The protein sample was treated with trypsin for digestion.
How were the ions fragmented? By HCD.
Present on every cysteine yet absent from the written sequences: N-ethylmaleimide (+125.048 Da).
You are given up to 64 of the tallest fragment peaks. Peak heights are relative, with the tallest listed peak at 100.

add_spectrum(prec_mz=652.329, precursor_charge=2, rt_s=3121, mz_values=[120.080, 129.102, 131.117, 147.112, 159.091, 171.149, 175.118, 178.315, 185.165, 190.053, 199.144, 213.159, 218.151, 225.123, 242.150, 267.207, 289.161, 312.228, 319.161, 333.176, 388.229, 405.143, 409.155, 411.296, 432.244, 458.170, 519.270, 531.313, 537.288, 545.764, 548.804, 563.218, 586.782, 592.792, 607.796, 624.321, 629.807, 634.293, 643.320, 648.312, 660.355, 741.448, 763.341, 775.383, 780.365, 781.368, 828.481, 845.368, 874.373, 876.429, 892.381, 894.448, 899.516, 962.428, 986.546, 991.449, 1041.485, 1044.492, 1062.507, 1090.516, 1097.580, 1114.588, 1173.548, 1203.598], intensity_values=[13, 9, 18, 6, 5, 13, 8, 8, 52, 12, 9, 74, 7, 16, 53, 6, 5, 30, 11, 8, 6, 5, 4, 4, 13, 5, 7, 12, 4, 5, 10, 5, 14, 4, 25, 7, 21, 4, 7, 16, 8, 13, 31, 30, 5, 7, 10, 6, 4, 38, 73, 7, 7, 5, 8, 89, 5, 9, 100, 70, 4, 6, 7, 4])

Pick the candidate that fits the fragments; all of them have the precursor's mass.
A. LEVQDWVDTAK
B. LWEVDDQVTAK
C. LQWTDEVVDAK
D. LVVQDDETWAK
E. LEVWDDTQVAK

Chosen: C (LQWTDEVVDAK).

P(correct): 99%
Interpreted peaks: y1-18 = 129.102; y1 = 147.112; imm W = 159.091; y2 = 218.151; b2-17 = 225.123; b2 = 242.150; y3 = 333.176; y4 = 432.244; y5 = 531.313; y10-18^2 = 586.782; p-18^2 = 643.320; y6 = 660.355; y7 = 775.383; y8 = 876.429; y9-18 = 1044.492; y9 = 1062.507; y10-17 = 1173.548